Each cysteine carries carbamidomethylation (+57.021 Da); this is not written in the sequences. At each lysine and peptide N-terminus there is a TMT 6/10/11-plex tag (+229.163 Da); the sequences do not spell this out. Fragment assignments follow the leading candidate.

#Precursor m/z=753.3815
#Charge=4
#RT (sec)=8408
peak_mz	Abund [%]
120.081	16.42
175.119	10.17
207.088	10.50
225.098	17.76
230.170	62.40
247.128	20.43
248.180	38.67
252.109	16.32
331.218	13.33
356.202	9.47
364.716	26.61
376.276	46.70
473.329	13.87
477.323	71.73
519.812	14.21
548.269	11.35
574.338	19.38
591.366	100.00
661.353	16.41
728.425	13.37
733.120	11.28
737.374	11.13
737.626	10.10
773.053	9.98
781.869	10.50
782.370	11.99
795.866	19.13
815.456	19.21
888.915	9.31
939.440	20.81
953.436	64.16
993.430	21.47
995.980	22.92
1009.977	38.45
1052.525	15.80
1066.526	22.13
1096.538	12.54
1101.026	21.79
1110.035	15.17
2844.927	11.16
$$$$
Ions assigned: 120.081 -> imm. F | 207.088 -> internal-SH-H2O | 225.098 -> internal-SH | 230.170 -> cleaved tag | 252.109 -> internal-HN | 331.218 -> b1 | 356.202 -> y4-NH3^2 | 364.716 -> y4^2 | 376.276 -> y1 | 477.323 -> y2 | 548.269 -> b3 | 574.338 -> y3-NH3 | 591.366 -> y3 | 661.353 -> b4 | 728.425 -> y4 | 737.374 -> p-CH4SO^4 | 737.626 -> p-CH4SO^4 13C | 815.456 -> y5 | 993.430 -> b7
Call: TCGLCGDFNGM[Oxidation]PVVSELLSHNTK
Posterior probability: 90%
Other candidates: none close
Modified residues: oxidation on M11 | Theoretical neutral mass: 3009.4764 Da | Organism: Homo sapiens | Neutral mass: 3009.497 Da

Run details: Taxon: Homo sapiens. Sample conditions: material: lung tissue; clinical group: never-smoker lung adenocarcinoma without EGFR or ALK alteration; extract: tryptic peptides, high-pH reversed-phase fraction, global proteome; fraction: 4. The proteins had been digested by trypsin. Acquisition details: instrument Q Exactive, fragmentation HCD.